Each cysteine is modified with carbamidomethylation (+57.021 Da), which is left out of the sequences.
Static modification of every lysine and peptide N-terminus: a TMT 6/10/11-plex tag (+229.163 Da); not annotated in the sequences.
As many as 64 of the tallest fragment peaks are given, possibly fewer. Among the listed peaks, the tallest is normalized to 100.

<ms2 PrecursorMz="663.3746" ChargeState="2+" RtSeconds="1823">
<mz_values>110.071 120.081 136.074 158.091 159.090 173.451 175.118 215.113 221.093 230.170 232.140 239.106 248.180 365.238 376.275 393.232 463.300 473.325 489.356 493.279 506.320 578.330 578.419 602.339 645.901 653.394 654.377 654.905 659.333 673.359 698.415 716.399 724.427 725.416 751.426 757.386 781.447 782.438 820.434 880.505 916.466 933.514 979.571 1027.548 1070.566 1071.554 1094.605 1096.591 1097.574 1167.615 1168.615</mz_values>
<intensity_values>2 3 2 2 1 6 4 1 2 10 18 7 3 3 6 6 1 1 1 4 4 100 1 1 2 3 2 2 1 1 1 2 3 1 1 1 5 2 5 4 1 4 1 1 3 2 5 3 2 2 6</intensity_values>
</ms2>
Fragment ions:
y1	175.118
y2	232.140
y7	673.359
y8	820.434
y9	933.514
b1	393.232
b2	506.320
b3	653.394
b4	724.427
b5	781.447
b6	880.505
b7	979.571
b8	1094.605
y1-17	158.091
y2-17	215.113
a1	365.238
precursor-18^2+	654.377
imm F	120.081
imm Y	136.074
tag ion	230.170
Proposed peptide: YLFAGVVDGR - 99%
Theoretical neutral mass: 1324.7342 Da
Mass error: +0.3 ppm
Matched intensity: 34%
Cleavages seen: 9 of 9
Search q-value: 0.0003
Stretches of unproven order: none

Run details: organism=Arabidopsis thaliana. Conditions of this sample: material: seedling. Digestion of the proteins employed trypsin. Peptides were fragmented with HCD and the spectra were recorded on Q Exactive.